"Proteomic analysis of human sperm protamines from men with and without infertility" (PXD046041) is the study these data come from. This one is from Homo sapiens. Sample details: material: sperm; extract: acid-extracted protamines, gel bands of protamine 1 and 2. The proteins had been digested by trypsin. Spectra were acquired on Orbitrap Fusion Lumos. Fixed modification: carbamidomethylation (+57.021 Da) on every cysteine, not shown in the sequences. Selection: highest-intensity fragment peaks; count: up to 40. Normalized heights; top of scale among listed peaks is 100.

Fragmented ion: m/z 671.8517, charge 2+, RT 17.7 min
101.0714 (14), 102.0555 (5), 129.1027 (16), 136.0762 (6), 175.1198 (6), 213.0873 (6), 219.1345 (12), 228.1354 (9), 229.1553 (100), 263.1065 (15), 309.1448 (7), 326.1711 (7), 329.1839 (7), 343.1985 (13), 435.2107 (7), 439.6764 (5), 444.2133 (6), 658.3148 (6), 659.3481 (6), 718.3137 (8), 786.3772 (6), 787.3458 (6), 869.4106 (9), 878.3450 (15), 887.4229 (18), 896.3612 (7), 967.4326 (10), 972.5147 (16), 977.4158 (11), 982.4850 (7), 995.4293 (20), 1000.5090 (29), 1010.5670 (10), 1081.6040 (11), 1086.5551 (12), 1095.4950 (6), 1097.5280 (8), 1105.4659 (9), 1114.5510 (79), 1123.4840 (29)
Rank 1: VRDGTEQTINPI
Confidence: 0.99
PTMs: none
Matched intensity: 61%
Backbone bonds with an ion: 5 of 11
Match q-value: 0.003
Precursor neutral mass: 1341.689 Da
Termini: one end was not made by the enzyme
What each peak is: imm(Q) at 101.0714 | imm(E) at 102.0555 | internal IN at 228.1354 | y2 at 229.1553 | y3-17 at 326.1711 | internal TIN at 329.1839 | y3 at 343.1985 | b8-18^2+ at 435.2107 | b8^2+ at 444.2133 | b6 at 658.3148 | b7 at 786.3772 | b8-18 at 869.4106 | b8 at 887.4229 | a9 at 972.5147 | b9 at 1000.5090 | a10 at 1086.5551 | b10-17 at 1097.5280 | b10 at 1114.5510